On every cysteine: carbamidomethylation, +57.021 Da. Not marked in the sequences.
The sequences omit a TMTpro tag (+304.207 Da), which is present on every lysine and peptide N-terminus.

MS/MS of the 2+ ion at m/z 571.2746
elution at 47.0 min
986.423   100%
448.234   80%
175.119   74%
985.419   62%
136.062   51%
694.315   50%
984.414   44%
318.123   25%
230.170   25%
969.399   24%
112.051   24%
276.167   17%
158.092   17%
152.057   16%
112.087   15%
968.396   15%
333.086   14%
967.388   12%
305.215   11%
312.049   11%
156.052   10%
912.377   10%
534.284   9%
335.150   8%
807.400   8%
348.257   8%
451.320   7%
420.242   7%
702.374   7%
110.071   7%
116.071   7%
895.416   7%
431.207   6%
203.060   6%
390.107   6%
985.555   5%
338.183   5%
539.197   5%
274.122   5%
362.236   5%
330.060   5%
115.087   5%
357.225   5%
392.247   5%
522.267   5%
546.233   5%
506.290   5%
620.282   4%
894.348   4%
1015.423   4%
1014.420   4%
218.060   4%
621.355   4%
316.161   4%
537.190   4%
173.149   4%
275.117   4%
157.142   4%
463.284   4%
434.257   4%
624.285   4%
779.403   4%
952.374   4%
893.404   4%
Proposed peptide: GCGDLCR (99%)
Mods: only the fixed ones; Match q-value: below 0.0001; Source protein: Ribonuclease inhibitor (RNH1, P13489); Order not fixed by the main ion series: G3-D4
Peak annotations:
448.234,y(3)+
175.119,y(1)+
694.315,b(4)+
318.123,y(2)-NH3+
158.092,y(1)-NH3+
112.087,immonium R-NH3
333.086,CGD internal
305.215,whole tag
335.150,y(2)+
807.400,b(5)+
431.207,y(3)-NH3+
362.236,b(1)+
522.267,b(2)+
546.233,y(4)-NH3+
620.282,y(5)+
779.403,a(5)+

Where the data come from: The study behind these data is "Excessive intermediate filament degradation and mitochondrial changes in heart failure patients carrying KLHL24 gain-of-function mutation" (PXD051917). The sample was prepared from Homo sapiens. Proteolytic enzyme: trypsin. MS2 spectra: HCD, acquired on Orbitrap Exploris 480.